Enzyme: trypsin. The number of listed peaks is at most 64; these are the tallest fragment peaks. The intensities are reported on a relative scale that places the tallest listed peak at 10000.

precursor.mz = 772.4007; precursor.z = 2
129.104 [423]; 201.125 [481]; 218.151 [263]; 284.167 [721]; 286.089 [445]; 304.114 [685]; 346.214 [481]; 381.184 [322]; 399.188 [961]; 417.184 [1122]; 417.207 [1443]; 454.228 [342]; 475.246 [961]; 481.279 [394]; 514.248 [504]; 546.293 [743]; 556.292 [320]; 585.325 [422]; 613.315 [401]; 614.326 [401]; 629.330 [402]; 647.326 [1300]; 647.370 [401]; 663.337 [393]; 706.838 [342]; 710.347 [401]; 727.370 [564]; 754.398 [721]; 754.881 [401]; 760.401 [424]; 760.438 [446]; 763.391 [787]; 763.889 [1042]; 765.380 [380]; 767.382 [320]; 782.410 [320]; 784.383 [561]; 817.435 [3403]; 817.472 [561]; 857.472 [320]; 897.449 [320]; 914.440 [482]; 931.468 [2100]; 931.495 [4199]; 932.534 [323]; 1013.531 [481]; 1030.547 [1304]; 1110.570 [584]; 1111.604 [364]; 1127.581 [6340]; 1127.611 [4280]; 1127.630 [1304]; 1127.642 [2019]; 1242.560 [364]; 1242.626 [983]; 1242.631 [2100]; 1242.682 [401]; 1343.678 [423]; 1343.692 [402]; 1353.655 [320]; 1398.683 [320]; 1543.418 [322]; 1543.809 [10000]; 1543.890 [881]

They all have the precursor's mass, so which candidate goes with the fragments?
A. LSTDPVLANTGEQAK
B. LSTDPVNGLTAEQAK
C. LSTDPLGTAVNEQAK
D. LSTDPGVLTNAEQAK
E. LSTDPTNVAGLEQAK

Option B. Matched b and y ions stand at 11 for A, 16 for B, 9 for C, 10 for D and 9 for E.

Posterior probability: 0.99
Peak annotations:
ion	m/z
y1-H2O	129.104
b2	201.125
y2	218.151
internal-STD	304.114
y3	346.214
b4-H2O	399.188
y4	475.246
internal-PVNGL	481.279
b5	514.248
y5	546.293
a6	585.325
b6	613.315
y6-H2O	629.330
y6	647.326
y13-H2O²⁺	663.337
b7-NH3	710.347
b7	727.370
parent-H2O²⁺	763.391
parent-NH3²⁺	763.889
b8	784.383
y8	817.435
y9-NH3	914.440
y9	931.495
y10-NH3	1013.531
y10	1030.547
y11-NH3	1110.570
y11	1127.611
y12	1242.631
y13	1343.678